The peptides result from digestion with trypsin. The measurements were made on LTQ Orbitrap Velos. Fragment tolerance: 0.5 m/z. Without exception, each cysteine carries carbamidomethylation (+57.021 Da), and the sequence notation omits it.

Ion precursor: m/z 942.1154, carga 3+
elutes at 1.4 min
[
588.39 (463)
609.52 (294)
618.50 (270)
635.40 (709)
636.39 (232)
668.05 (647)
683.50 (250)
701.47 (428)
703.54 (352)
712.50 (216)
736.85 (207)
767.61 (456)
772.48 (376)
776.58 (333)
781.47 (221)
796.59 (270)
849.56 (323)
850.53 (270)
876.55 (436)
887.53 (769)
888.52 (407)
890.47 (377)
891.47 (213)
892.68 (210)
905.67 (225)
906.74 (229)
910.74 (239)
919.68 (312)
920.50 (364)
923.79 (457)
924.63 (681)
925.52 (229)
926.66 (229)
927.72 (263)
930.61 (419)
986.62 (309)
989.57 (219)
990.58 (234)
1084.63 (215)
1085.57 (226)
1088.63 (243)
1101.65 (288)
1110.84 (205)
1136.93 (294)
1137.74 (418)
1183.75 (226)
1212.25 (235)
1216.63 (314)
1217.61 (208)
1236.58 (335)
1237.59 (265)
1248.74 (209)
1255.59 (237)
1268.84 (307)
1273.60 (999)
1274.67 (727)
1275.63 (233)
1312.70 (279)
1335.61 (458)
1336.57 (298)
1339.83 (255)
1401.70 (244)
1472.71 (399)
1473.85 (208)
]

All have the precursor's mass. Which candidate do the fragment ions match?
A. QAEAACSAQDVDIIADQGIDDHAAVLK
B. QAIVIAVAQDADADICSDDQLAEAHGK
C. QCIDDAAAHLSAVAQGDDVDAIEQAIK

Which one? C, QCIDDAAAHLSAVAQGDDVDAIEQAIK. Totals of matched b and y ions: 4 for A, 2 for B and 20 for C.

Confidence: secure
Peak identities: y5 = 588.39, y6-H2O = 683.50, y6 = 701.47, b14²⁺ = 712.50, y14²⁺ = 736.85, y7 = 772.48, b15²⁺ = 776.58, y8 = 887.53, y8 13C = 888.52, y9 = 986.62, y19²⁺ = 990.58, y10-NH3 = 1084.63, y10 = 1101.65, b23²⁺ = 1183.75, y24²⁺ = 1212.25, y11 = 1216.63, y11 13C = 1217.61, b12-NH3 = 1236.58, b12-NH3 13C = 1237.59, y25²⁺ = 1268.84, y12 = 1273.60, y12 13C = 1274.67, b26²⁺ or y26-H2O²⁺ = 1339.83, y13 = 1401.70, y14 = 1472.71, y14 13C = 1473.85